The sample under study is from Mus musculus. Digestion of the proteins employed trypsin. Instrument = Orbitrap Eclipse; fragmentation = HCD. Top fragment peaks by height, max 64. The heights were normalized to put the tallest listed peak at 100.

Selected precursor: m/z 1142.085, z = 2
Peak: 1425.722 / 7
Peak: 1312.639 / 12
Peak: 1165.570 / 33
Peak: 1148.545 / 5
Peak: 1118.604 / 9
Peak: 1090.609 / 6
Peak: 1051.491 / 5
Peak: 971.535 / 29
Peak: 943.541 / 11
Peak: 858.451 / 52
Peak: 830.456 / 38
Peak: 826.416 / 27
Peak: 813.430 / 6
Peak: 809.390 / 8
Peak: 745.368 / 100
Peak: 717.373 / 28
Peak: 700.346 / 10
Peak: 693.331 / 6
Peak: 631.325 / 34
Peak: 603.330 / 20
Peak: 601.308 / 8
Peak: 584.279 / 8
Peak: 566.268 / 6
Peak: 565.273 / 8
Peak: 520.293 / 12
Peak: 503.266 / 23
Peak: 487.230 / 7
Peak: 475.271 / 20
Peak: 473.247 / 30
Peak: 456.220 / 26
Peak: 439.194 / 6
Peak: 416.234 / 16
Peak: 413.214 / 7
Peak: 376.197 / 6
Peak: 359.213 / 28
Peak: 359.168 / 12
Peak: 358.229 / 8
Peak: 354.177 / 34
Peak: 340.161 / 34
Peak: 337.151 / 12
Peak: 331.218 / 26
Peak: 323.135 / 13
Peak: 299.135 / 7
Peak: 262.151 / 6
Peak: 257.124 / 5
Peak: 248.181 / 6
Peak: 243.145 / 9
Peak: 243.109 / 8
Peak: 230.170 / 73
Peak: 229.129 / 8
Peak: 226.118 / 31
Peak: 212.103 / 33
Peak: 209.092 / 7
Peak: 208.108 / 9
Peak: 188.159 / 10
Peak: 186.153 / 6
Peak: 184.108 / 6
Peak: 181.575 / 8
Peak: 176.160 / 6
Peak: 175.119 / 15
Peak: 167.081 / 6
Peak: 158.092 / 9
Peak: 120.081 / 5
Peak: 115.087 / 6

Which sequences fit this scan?
[+229.1629]-EGSQNLLFPNQPQQPNSR [99%]

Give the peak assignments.
175.119 -> y1, 262.151 -> y2, 376.197 -> y3, 473.247 -> y4, 601.308 -> y5, 826.416 -> y7, 1165.570 -> y10, 1312.639 -> y11, 1425.722 -> y12, 359.213 -> b1, 416.234 -> b2, 503.266 -> b3, 631.325 -> b4, 745.368 -> b5, 858.451 -> b6, 971.535 -> b7, 1118.604 -> b8, 158.092 -> y1-NH3, 359.168 -> y3-NH3, 456.220 -> y4-NH3, 584.279 -> y5-NH3, 809.390 -> y7-NH3, 1051.491 -> y9-NH3, 1148.545 -> y10-NH3, 331.218 -> a1, 475.271 -> a3, 603.330 -> a4, 717.373 -> a5, 830.456 -> a6, 943.541 -> a7, 1090.609 -> a8, 184.108 -> int PN-CO, 212.103 -> int PN, 226.118 -> int QP, 229.129 -> int QQ-CO, 243.109 -> int QN, 257.124 -> int QQ, 299.135 -> int PNS, 340.161 -> int PNQ, 354.177 -> int QPQ, 487.230 -> int FPNQ, 565.273 -> int PNQPQ, 693.331 -> int PNQPQQ, 120.081 -> immonium F, 230.170 -> intact tag

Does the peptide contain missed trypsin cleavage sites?
Missed cleavages: none.